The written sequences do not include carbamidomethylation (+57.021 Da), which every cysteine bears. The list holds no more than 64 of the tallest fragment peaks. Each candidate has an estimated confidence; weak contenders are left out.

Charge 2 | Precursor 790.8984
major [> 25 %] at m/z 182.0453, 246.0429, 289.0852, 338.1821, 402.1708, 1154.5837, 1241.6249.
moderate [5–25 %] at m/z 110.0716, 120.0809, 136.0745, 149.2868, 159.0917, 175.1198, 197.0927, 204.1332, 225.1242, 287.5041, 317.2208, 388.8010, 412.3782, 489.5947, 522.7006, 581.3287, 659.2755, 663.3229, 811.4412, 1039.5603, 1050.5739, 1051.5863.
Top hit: [Acetyl]-DMLEAGILDTYLGK
ID confidence: strong, 85%
Formula: C70H113N15O24S | Error: +1.2 ppm | Intensity explained: 36% | Observed mass: 1579.782 Da | Order taken from the database: D1-M2, A5-G6, I7-D9, T10-Y11, G13-K14
Peak assignments: {"204.1332": "y2", "317.2208": "y3", "581.3287": "y5", "1050.5739": "y10", "289.0852": "b2", "402.1708": "b3", "659.2755": "b6", "136.0745": "imm(Y)", "1051.5863": "y10 M+1"}

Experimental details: The digest was prepared with trypsin. How were the ions fragmented? By HCD.